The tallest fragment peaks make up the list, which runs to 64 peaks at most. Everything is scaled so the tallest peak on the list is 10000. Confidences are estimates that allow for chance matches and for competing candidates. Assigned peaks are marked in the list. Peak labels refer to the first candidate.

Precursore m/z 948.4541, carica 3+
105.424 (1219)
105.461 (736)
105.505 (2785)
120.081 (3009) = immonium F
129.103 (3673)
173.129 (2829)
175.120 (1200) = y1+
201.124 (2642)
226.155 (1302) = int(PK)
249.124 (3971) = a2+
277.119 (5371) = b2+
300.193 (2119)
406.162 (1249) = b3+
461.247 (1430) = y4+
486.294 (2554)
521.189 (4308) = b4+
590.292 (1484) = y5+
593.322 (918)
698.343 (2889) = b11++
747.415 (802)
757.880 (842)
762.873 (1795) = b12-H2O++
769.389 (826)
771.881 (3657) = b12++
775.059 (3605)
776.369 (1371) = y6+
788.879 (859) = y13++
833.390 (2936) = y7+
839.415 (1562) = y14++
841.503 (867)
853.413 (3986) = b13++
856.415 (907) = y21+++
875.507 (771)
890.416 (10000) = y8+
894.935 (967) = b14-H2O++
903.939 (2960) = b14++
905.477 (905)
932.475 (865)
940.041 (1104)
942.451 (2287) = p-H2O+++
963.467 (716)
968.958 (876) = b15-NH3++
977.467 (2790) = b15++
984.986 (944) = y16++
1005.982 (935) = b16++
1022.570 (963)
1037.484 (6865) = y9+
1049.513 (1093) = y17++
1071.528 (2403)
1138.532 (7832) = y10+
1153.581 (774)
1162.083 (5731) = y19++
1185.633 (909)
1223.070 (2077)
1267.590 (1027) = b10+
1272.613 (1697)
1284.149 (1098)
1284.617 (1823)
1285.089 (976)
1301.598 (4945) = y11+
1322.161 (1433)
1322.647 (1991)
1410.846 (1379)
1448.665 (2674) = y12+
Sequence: FEEDPKEKYTKFYTFGGWEQSAR - high
Mods: none | Theoretical neutral mass: 2842.3239 Da | Precursor error: +5.8 ppm | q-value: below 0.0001 | From protein: Methyl-coenzyme M reductase subunit alpha (mcrA, Q6LWZ5) | Protein positions: 16-38 | Organism: Methanococcus maripaludis | Precursor neutral mass: 2842.340 Da

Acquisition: The study's record names Nitratidesulfovibrio vulgaris str. Hildenborough and Methanococcus maripaludis S2. Recorded for this sample: treatment: monoculture; material: whole cells; medium: CCMA medium, anaerobic, 37 °C; time: stationary phase. enzyme=trypsin. Fragmentation by HCD; spectra measured on Orbitrap Exploris 480.